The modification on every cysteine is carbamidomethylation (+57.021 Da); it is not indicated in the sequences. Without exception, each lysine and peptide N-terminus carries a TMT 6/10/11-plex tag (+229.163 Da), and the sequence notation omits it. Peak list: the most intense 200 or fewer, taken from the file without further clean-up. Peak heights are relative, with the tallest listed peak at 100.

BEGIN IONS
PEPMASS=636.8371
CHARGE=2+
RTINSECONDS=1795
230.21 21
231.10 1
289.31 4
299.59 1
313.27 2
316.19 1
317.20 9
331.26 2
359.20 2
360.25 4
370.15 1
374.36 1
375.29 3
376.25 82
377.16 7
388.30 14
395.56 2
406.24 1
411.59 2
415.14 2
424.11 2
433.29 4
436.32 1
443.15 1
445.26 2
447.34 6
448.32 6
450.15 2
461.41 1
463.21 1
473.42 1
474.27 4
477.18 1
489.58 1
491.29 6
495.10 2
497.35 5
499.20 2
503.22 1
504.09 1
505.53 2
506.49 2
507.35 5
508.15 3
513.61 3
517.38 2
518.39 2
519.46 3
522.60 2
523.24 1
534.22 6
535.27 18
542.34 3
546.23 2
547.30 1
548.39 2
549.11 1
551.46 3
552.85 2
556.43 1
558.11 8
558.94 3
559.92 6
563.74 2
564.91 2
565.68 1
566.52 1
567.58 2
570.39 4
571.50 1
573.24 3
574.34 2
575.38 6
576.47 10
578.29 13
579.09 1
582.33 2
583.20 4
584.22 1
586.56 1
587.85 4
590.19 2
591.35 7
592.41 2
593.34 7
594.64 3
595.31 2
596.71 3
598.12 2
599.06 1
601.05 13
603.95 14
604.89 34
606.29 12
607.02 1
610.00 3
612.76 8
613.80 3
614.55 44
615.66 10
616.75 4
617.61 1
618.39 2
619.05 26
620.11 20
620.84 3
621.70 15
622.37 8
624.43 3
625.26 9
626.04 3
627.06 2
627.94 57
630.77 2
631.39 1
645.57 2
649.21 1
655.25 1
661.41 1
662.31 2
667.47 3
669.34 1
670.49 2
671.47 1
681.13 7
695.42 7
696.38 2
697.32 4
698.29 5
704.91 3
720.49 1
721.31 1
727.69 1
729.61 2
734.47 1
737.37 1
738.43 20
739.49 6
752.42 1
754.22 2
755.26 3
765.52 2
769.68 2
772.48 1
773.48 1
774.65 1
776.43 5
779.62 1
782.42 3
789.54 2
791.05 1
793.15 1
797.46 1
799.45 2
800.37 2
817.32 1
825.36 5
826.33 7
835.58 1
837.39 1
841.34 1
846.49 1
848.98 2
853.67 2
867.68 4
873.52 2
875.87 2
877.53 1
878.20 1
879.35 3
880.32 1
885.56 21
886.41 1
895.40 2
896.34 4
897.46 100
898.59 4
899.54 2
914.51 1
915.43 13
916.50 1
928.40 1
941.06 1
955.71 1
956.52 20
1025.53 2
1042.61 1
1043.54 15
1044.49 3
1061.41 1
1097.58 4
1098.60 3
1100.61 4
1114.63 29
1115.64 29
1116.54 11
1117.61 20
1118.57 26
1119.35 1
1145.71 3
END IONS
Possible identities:
  SAFCSDK | 0.99
Mods: only the fixed ones
Molecular formula: C49[13C]8H91N11[15N]2O17S
Theoretical neutral mass: 1271.6586 Da
Mass error: +0.8 ppm
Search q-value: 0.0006
Protein match: MAX gene-associated protein (MGA, Q8IWI9)
Observed mass: 1271.660 Da
Fragment annotation:
a1: 289.31
b1: 317.20
a2: 360.25
y1: 376.25
y1 M+1: 377.16
b2: 388.30
y2: 491.29
a3: 507.35
b3: 535.27
y3: 578.29
precursor-H2O^2+: 627.94
b4: 695.42
b4 M+1: 696.38
y4: 738.43
y4 M+1: 739.49
b5: 782.42
b6-H2O: 879.35
b6-H2O M+1: 880.32
y5: 885.56
y5 M+1: 886.41
b6: 897.46
b6 M+1: 898.59
y6: 956.52

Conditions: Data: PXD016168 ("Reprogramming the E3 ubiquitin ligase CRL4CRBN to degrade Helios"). Sample source (organism): Homo sapiens. Conditions of this sample: run type: fraction series; strain: Jurkat; material: cells; health: T-cell acute lymphoblastic leukemia cell line; time: 4 hours; tmt channels: vehicle (DMSO) x3, ALV1 1 µM, ALV2 1 µM; fraction: 22. Proteins were subjected to digestion with trypsin. Fragmentation was carried out by CID, with Orbitrap Fusion Lumos as the instrument. Expect fragment mass errors of up to 0.5 m/z.